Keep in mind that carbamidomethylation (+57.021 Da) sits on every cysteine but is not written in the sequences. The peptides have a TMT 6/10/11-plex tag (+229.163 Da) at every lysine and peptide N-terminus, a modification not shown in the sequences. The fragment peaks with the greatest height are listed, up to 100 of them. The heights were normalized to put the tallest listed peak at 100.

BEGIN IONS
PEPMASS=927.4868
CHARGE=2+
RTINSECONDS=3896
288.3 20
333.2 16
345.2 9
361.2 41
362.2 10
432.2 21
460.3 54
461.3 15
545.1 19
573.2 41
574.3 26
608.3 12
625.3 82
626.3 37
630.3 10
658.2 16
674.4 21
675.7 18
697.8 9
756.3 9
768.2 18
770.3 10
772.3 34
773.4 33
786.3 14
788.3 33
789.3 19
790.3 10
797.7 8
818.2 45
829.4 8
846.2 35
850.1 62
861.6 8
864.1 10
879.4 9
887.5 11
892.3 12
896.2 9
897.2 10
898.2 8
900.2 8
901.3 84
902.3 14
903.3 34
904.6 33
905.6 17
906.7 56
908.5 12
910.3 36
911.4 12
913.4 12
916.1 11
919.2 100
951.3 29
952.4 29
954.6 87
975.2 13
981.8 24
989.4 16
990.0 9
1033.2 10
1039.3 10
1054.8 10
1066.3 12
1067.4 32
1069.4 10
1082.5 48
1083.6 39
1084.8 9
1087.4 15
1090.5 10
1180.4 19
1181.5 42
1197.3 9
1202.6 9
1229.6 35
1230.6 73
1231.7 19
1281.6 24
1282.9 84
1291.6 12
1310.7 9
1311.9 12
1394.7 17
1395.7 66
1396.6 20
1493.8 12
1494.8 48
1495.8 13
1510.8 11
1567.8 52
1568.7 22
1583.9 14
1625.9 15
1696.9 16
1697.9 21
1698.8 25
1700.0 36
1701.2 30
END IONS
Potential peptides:
  MVLTNYMFPQQPR (99%)
Mods: only the fixed ones; Elemental formula: C81[13C]4H133N20[15N]O21S2; Monoisotopic mass: 1852.9531 Da; Error: +3.2 ppm; Matched intensity: 33%; Backbone bonds with an ion: 8 of 12; Protein match: Erbin (ERBIN, Q96RT1)
Peak assignments: a1 at 333.2 | b1 at 361.2 | b1 13C at 362.2 | a2 at 432.2 | b2 at 460.3 | b2 13C at 461.3 | b3 at 573.2 | y5 at 625.3 | y5 13C at 626.3 | b4 at 674.4 | y11^2+ at 697.8 | b5-H2O at 770.3 | y6 at 772.3 | b5 at 788.3 | b5 13C at 789.3 | y7 at 903.3 | parent-NH3^2+ at 919.2 | b6 at 951.3 | y8 at 1066.3 | b7 at 1082.5 | b7 13C at 1083.6 | y9 at 1180.4 | b8 at 1229.6 | y10 at 1281.6 | y11 at 1394.7 | y12 at 1493.8

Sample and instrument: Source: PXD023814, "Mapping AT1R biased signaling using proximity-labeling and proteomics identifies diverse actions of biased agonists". Sample species: Homo sapiens. Sample conditions: material: cells (streptavidin-enriched proximity-labeled proteins); genotype: doxycycline-inducible AT1R-APEX overexpression; extract: biotin-streptavidin enrichment; method: TMT multiplexed labeling, Orbitrap. Cleavage enzyme: trypsin. The peptide ions were fragmented by CID. Fragment tolerance: 0.5 m/z.